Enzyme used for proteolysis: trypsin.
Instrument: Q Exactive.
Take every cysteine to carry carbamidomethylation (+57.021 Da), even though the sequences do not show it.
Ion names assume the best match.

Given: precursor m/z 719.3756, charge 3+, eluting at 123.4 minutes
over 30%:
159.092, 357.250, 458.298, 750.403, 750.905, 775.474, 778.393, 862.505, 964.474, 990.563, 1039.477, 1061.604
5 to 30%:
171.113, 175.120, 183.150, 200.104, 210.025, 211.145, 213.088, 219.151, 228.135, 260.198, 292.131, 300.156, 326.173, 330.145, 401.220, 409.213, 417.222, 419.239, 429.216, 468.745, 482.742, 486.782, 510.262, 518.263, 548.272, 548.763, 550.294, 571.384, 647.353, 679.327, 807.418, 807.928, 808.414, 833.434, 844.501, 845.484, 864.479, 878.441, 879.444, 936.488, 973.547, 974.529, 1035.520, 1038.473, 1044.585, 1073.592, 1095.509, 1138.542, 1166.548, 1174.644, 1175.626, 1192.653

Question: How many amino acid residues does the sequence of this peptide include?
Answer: 19 amino acid residues.

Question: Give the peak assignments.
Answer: 260.198 y2, 357.250 y3, 458.298 y4, 571.384 y5, 775.474 y7, 862.505 y8, 990.563 y9, 1061.604 y10, 1192.653 y11, 679.327 b6, 778.393 b7, 964.474 b8, 482.742 b8++, 1095.509 b9, 1166.548 b10, 844.501 y8-H2O, 845.484 y8-NH3, 973.547 y9-NH3, 486.782 y9-H2O++, 1044.585 y10-NH3, 1174.644 y11-H2O, 1175.626 y11-NH3, 750.403 a7, 183.150 int PL-CO, 200.104 int AQ, 211.145 int PL, 292.131 int SGF, 419.239 int PLAH, 647.353 int PLAHEV, 159.092 immonium W

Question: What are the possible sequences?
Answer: MPLAHEVWMAQSGFLTPLK [confident]

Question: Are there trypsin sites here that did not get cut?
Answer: Zero.

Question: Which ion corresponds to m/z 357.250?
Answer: The ion observed at m/z 357.250 is y3. It represents the last 3 residues (PLK), charge 1+.